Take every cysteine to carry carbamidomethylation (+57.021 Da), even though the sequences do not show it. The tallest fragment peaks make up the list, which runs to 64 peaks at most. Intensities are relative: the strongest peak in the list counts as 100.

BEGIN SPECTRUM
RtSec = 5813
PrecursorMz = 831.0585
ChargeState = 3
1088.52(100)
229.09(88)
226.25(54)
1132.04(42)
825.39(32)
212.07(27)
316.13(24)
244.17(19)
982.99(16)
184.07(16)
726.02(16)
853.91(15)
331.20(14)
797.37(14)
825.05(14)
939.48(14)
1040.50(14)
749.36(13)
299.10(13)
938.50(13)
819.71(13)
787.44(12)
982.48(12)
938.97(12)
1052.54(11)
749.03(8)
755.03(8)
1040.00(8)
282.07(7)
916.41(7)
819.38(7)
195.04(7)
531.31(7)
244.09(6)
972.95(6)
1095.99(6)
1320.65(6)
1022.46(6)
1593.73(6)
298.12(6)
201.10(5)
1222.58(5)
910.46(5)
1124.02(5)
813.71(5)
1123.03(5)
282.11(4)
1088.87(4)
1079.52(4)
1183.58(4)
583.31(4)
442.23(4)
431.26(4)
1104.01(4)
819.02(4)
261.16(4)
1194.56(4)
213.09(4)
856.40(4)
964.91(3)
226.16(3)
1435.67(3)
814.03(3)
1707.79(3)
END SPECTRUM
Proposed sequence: NNSPDSGLISADHMNPFYSISPK, probability 99%
PTMs: none; Elemental formula: C108H163N29O37S; Precursor mass error: +2.1 ppm; Backbone bonds with an ion: 16 of 22; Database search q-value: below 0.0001; Source protein: DNA-directed RNA polymerase subunit beta'' (rpoC2, P56764); Position in protein: 883-905; Species: Arabidopsis thaliana; Observed mass: 2490.154 Da; Stretches of unproven order: S10-A11, P16-Y18, S19-I20, P22-K23
Peak labels:
201.10,a2+
212.07,b2-NH3+
213.09,internal PD
226.16,y2-H2O+
229.09,b2+
244.17,y2+
298.12,b3-H2O+
299.10,b3-NH3+
316.13,b3+
331.20,y3+
531.31,y5+
583.31,internal PDSGLI
726.02,y20+++
755.03,y21+++
797.37,y14++
825.05,precursor-H2O+++
825.39,precursor-NH3+++
853.91,y15++
910.46,y16++
938.50,y8+
938.97,y17++
982.48,y18++
982.99,y18++ isotope
1040.00,y19++
1040.50,y19++ isotope
1052.54,y9+
1079.52,y20-H2O++
1088.52,y20++
1123.03,y21-H2O++
1132.04,y21++
1183.58,y10+
1320.65,y11+
1435.67,y12+
1593.73,y14+

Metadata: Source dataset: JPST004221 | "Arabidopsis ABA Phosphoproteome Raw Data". Origin (species): Arabidopsis thaliana. The proteins were cleaved with trypsin. The mass spectrometer used was Q Exactive, with HCD as the fragmentation method.